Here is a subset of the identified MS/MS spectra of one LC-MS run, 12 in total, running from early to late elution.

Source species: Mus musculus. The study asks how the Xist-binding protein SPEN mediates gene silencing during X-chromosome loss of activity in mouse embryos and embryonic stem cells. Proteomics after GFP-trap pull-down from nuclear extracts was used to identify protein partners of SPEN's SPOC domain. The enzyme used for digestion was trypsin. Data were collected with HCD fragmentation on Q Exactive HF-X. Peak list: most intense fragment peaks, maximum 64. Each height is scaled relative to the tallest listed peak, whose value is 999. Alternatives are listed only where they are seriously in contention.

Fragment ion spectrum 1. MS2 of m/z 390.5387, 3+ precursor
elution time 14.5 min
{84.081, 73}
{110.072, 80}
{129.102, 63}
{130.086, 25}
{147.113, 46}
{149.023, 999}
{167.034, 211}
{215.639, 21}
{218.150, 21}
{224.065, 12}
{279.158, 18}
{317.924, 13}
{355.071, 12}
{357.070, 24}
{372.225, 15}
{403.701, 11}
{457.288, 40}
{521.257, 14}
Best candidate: KGRDQTHEAK
Match confidence: 90%
Intensity explained: 20%
Fragment matches:
- 84.081: immonium K-NH3
- 110.072: immonium H
- 129.102: y1-H2O+
- 130.086: y1-NH3+
- 147.113: y1+
- 218.150: y2+
- 403.701: b7-NH3++
- 521.257: y9++

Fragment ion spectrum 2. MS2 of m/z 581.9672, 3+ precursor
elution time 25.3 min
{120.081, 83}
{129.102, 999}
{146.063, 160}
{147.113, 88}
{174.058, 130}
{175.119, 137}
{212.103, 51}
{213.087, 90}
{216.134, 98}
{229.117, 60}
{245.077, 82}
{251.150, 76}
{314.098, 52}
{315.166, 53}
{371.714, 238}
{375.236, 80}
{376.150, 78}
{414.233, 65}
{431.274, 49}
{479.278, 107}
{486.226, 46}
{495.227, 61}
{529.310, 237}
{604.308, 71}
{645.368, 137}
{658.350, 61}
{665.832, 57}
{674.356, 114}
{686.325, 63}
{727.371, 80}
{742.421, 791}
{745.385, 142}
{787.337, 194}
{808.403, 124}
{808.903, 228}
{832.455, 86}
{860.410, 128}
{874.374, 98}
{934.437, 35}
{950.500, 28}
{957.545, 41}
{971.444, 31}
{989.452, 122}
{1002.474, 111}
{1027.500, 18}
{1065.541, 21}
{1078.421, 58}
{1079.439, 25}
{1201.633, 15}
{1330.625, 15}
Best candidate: KGEVEEDSKPNGVLSR
Match confidence: 99%
Intensity explained: 41%
Fragment matches:
- 175.119: y1+
- 315.166: b3+
- 371.714: y7++
- 375.236: y3+
- 414.233: b4+
- 479.278: y9++
- 645.368: y6+
- 665.832: y12++
- 742.421: y7+
- 787.337: b7+
- 808.403: y15++
- 808.903: y15++ iso1
- 874.374: b8+
- 957.545: y9+
- 1002.474: b9+
- 1201.633: y11+

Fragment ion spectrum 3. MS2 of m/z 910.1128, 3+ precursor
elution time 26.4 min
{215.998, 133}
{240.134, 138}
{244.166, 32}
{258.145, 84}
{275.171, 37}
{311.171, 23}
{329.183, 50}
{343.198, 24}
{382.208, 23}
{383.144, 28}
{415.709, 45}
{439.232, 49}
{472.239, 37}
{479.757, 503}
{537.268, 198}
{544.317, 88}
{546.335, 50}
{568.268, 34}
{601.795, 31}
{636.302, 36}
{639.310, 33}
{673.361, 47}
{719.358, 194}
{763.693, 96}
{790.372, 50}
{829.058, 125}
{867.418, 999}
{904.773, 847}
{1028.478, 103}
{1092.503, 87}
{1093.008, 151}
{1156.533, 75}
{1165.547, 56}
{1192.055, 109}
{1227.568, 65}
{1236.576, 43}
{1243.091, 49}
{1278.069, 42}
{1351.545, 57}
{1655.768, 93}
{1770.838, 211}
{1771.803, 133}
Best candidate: ASVAAQQQEETQRVEDREEGSRPK
Match confidence: 90%
Intensity explained: 41%
Fragment matches:
- 240.134: b3-H2O+
- 244.166: y2+
- 258.145: b3+
- 311.171: b4-H2O+
- 329.183: b4+
- 382.208: b5-H2O+
- 479.757: y8++
- 537.268: y9++
- 544.317: y5+
- 601.795: y10++
- 639.310: b7-NH3+
- 673.361: y6+
- 1028.478: b18++
- 1092.503: y18-NH3++
- 1093.008: b19++
- 1156.533: b21-NH3++
- 1192.055: y20-NH3++
- 1227.568: y21-NH3++
- 1243.091: b22++
- 1655.768: b15+
- 1770.838: b16+

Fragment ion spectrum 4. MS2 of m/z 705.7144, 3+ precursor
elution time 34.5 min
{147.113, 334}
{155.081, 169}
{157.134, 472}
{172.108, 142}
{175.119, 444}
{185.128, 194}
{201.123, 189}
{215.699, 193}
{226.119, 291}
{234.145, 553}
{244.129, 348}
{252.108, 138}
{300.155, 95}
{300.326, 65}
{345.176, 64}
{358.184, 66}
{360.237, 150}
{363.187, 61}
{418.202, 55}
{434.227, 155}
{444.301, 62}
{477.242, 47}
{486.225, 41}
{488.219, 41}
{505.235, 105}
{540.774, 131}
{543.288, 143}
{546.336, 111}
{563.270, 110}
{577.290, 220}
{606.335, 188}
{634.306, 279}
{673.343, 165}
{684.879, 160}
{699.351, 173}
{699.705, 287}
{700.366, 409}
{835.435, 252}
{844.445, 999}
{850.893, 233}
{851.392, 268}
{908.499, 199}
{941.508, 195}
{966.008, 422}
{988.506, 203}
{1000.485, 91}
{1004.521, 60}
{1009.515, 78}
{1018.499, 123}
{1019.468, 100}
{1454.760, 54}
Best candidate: ALDKPSRLTEKELAEAESK
Match confidence: 99%
Intensity explained: 52%
Fragment matches:
- 147.113: y1+
- 157.134: a2+
- 185.128: b2+
- 234.145: y2+
- 244.129: internal-DK
- 300.155: b3+
- 345.176: y3-H2O+
- 363.187: y3+
- 434.227: y4+
- 563.270: y5+
- 634.306: y6+
- 684.879: b12++
- 699.705: p-H2O+++
- 835.435: y15-H2O++
- 844.445: y15++
- 908.499: y16++
- 941.508: b17++
- 966.008: y17++
- 1004.521: y9+

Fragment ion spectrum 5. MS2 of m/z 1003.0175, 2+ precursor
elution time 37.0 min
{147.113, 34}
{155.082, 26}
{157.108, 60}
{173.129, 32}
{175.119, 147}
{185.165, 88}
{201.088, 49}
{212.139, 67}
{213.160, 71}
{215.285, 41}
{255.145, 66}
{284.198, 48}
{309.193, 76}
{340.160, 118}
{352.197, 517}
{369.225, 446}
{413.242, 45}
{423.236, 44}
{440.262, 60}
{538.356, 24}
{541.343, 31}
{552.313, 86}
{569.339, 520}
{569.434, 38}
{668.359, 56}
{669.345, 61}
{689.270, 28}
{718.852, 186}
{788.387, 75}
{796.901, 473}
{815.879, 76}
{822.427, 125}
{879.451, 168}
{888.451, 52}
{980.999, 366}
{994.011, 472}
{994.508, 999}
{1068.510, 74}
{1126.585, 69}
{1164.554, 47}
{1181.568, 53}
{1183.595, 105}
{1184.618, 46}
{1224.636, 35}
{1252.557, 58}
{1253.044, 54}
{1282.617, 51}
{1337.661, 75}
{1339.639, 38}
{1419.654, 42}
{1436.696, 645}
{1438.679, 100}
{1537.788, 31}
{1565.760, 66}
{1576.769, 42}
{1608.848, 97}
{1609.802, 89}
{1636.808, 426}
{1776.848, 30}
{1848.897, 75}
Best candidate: IVAERPGTNSTGPGPMAPPR
Match confidence: 99%
Intensity explained: 79%
Fragment matches:
- 155.082: internal-PG
- 157.108: y1-H2O+
- 175.119: y1+
- 185.165: a2+
- 201.088: internal-AE
- 213.160: b2+
- 255.145: y2-NH3+
- 284.198: b3+
- 352.197: y3-NH3+
- 369.225: y3+
- 413.242: b4+
- 423.236: y4-NH3+
- 440.262: y4+
- 541.343: a5+
- 552.313: b5-NH3+
- 569.339: b5+
- 668.359: y6+
- 669.345: b14++
- 718.852: y15++
- 788.387: y16-NH3++
- 796.901: y16++
- 822.427: y8+
- 879.451: y9+
- 994.011: p-H2O++
- 994.508: p-NH3++
- 1126.585: b11+
- 1164.554: y12-NH3+
- 1181.568: y12+
- 1183.595: b12+
- 1282.617: y13+
- 1339.639: y14+
- 1419.654: y15-NH3+
- 1436.696: y15+
- 1537.788: a16+
- 1565.760: b16+
- 1636.808: b17+

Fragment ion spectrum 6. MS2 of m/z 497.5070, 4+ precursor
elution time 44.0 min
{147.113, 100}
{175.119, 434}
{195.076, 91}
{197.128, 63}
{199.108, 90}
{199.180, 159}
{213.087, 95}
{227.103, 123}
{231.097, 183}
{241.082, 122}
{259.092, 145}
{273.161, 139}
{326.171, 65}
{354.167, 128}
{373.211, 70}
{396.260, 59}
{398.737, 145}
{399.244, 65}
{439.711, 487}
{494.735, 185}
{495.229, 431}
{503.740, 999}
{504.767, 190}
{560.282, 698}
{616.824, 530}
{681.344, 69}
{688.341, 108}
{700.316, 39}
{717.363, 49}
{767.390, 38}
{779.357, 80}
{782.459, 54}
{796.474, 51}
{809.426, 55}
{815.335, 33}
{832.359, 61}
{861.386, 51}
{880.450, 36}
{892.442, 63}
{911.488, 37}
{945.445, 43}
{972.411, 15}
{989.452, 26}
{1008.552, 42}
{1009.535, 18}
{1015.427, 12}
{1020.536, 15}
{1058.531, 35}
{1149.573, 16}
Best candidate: KAPVTDPEEKLGMDDLTK
Match confidence: 90%
Intensity explained: 6%
Fragment matches:
- 147.113: y1+
- 396.260: b4+
- 688.341: y12++
- 779.357: y7+
- 892.442: y8+
- 1020.536: y9+
- 1149.573: y10+

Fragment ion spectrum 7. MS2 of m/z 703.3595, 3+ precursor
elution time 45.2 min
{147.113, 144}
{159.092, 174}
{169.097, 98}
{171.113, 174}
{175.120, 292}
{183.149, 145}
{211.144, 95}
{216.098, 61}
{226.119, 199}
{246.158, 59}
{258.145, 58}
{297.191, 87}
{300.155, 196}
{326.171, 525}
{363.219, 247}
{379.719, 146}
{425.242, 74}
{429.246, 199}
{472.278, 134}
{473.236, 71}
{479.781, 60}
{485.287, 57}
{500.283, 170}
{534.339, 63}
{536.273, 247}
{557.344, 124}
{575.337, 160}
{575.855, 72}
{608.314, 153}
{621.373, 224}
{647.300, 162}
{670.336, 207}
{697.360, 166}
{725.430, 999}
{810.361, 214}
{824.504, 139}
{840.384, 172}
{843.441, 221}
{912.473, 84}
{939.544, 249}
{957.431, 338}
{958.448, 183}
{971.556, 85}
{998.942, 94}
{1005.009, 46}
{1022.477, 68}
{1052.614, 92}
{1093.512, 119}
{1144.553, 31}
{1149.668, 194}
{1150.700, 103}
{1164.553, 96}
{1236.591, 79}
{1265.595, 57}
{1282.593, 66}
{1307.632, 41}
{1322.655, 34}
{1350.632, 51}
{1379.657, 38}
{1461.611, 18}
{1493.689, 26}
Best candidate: VGEHNGGRDLDSLHSFVLR
Match confidence: 90%
Intensity explained: 19%
Fragment matches:
- 175.120: y1+
- 258.145: a3+
- 379.719: y6++
- 479.781: y8++
- 534.339: y4+
- 608.314: y16+++
- 621.373: y5+
- 670.336: y18+++
- 697.360: p-H2O+++
- 843.441: y15++
- 1005.009: y18++
- 1322.655: a13+
- 1350.632: b13+
Apparently also in the isolation window: TSDKNTYFPLDVPAKGPQK (3+, m/z 702.70): y1+ 147.113, y4+ 429.246, y5+ 557.344, b6+ 647.300, y7+ 725.430, b7+ 810.361, y8+ 824.504, b8+ 957.431, y10+ 1052.614, y11+ 1149.668, b11+ 1282.593

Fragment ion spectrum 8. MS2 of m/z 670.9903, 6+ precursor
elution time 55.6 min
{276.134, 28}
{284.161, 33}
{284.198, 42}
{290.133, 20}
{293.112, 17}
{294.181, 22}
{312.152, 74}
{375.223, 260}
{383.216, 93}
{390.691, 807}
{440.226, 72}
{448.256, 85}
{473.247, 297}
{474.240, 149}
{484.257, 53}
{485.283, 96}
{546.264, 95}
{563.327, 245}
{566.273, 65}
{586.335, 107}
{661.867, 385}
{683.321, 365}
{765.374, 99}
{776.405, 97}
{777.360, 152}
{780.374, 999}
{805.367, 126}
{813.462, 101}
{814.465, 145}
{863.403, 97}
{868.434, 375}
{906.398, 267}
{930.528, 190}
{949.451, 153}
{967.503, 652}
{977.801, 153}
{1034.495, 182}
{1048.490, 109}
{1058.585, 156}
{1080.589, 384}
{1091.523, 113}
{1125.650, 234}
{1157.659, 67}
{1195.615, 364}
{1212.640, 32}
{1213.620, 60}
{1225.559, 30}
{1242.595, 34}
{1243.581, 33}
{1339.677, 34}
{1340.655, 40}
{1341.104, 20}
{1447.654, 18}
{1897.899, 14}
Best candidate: HLESFYEKPPPGFIKEDETKPEDCIPDVPGNEHAR
Match confidence: 90%
Intensity explained: 38%
Fragment matches:
- 312.152: internal-PDV
- 383.216: y3+
- 390.691: y7++
- 440.226: y8++
- 546.264: y10++
- 566.273: b9++
- 683.321: y6+
- 765.374: b13++
- 777.360: b6+
- 780.374: y7+
- 906.398: b7+
- 1034.495: b8+
- 1091.523: y10+
Apparently also in the isolation window: ALVQNDTLLQVK (2+, m/z 671.39): b3+ 284.198, y8+ 930.528, y9+ 1058.585, y10+ 1157.659

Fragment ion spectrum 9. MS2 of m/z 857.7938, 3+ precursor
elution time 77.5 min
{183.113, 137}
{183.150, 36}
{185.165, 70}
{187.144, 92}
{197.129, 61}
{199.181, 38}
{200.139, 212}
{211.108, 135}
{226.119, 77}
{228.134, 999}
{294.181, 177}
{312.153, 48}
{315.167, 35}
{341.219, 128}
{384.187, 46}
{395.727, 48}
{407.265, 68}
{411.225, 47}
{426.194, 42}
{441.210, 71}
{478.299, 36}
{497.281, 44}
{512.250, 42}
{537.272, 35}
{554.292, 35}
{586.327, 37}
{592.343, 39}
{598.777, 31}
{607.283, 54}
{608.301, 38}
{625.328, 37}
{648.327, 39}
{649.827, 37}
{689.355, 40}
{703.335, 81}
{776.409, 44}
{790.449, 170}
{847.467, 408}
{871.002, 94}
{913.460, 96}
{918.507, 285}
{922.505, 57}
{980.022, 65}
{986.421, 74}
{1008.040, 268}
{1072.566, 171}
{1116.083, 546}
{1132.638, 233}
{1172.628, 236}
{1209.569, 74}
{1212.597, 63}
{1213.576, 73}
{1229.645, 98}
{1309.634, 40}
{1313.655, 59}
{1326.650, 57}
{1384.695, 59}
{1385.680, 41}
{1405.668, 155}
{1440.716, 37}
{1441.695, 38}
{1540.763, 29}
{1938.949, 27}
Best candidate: INISEGNCPERIITLAGPTNAIFK
Match confidence: 99%
Intensity explained: 72%
Fragment matches:
- 200.139: a2+
- 211.108: b2-NH3+
- 226.119: internal-AGP
- 228.134: b2+
- 294.181: y2+
- 315.167: internal-NIS
- 341.219: b3+
- 384.187: internal-PTNA
- 395.727: y7++
- 407.265: y3+
- 411.225: b4-NH3+
- 478.299: y4+
- 592.343: y5+
- 598.777: b11-NH3++
- 607.283: b11++
- 790.449: y7+
- 847.467: y8+
- 871.002: y16++
- 918.507: y9+
- 922.505: y17++
- 1008.040: y19++
- 1072.566: y20++
- 1116.083: y21++
- 1132.638: y11+
- 1172.628: y22++
- 1213.576: b11+
- 1229.645: y23++
- 1309.634: b12-NH3+
- 1326.650: b12+
- 1540.763: b14+

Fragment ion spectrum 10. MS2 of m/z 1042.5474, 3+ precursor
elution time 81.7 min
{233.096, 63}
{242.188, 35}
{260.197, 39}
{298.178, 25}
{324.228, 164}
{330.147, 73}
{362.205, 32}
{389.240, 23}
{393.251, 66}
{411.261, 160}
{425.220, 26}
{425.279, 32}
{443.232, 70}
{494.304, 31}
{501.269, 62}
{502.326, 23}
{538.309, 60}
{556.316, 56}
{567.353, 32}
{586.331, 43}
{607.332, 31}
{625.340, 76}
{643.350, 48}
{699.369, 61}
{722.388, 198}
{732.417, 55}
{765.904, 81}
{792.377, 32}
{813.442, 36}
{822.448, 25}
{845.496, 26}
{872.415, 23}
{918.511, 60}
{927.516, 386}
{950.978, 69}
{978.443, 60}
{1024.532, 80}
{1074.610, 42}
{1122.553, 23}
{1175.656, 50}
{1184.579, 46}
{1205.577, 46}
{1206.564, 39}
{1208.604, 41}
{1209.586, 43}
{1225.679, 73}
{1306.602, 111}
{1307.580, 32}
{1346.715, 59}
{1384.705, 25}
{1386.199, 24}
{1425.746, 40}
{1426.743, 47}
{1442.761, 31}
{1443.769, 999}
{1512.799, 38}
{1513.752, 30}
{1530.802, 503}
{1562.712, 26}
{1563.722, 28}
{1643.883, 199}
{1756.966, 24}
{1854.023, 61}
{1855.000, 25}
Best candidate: LKINQLSELADPLKDELNLADSEVDSQK
Match confidence: 90%
Intensity explained: 10%
Fragment matches:
- 242.188: b2+
- 362.205: y3+
- 792.377: y7+
- 950.978: y17++
- 978.443: y9+
- 1074.610: b19++
- 1205.577: y11+
- 1208.604: y22++
- 1225.679: b11+
- 1386.199: y25++
- 1562.712: y14+
- 1563.722: y14+ iso1

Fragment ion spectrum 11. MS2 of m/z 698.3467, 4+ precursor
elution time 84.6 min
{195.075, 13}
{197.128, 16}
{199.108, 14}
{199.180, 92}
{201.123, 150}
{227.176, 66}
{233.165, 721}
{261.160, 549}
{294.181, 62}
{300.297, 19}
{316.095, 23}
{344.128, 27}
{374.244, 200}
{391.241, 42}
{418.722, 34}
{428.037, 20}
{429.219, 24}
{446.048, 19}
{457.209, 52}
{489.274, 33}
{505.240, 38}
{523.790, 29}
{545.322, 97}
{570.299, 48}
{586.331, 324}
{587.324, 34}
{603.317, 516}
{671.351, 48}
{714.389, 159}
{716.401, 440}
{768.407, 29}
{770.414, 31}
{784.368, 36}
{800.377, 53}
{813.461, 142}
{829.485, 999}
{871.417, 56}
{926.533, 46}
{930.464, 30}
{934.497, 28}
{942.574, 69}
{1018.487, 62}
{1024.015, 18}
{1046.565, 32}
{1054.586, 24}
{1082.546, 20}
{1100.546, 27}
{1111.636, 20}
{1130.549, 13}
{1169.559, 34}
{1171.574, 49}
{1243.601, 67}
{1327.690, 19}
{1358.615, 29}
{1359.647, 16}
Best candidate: DLTQNTAVSINFKDPQFAEDYVFK
Match confidence: 90%
Intensity explained: 10%
Fragment matches:
- 197.128: y3++
- 201.123: a2+
- 294.181: y2+
- 671.351: y5+
- 800.377: y6+
- 871.417: y7+
- 930.464: b9+
- 1018.487: y8+
- 1024.015: y17++
- 1243.601: y10+
- 1358.615: y11+

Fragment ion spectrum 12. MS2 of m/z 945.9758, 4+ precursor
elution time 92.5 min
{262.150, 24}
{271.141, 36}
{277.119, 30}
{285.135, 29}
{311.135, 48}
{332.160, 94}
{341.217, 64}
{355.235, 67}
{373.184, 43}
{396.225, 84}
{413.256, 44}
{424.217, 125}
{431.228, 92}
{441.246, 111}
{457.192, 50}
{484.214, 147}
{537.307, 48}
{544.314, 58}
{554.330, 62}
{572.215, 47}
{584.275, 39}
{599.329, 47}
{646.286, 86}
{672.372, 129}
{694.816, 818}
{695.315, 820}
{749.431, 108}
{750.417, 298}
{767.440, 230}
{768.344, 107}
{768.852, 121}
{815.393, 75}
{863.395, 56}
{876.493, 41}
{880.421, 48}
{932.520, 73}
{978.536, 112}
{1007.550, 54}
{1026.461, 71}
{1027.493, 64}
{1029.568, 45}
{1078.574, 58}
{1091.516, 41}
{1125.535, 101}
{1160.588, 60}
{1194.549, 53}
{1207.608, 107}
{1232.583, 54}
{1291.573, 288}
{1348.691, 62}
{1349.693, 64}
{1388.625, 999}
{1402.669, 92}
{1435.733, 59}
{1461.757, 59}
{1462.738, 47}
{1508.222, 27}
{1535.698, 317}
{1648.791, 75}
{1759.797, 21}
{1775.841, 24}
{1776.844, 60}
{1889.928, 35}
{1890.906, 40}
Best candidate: QAAGIINVPNPGSNQPAYVLQIFPPCEFSESHLSR
Match confidence: 90%
Intensity explained: 80%
Fragment matches:
- 262.150: y2+
- 271.141: b3+
- 277.119: internal-EF
- 311.135: b4-NH3+
- 332.160: internal-PAY
- 341.217: internal-IIN
- 355.235: internal-LQI
- 424.217: b5-NH3+
- 431.228: internal-PAYV
- 441.246: b5+
- 484.214: internal-PGSNQ
- 537.307: b6-NH3+
- 544.314: internal-PAYVL
- 554.330: b6+
- 599.329: y5+
- 646.286: y11++
- 672.372: internal-PAYVLQ
- 694.816: y12++
- 695.315: y12++ iso1
- 749.431: b8-H2O+
- 750.417: b8-NH3+
- 767.440: b8+
- 768.344: y13++
- 768.852: y13++ iso1
- 815.393: y7+
- 880.421: y15-NH3++
- 978.536: b10+
- 1091.516: y9+
- 1160.588: y20++
- 1291.573: y11+
- 1388.625: y12+
- 1461.757: b15+
- 1535.698: y13+
- 1648.791: y14+
- 1759.797: y15-NH3+
- 1775.841: b18-NH3+
- 1776.844: y15+
- 1889.928: y16+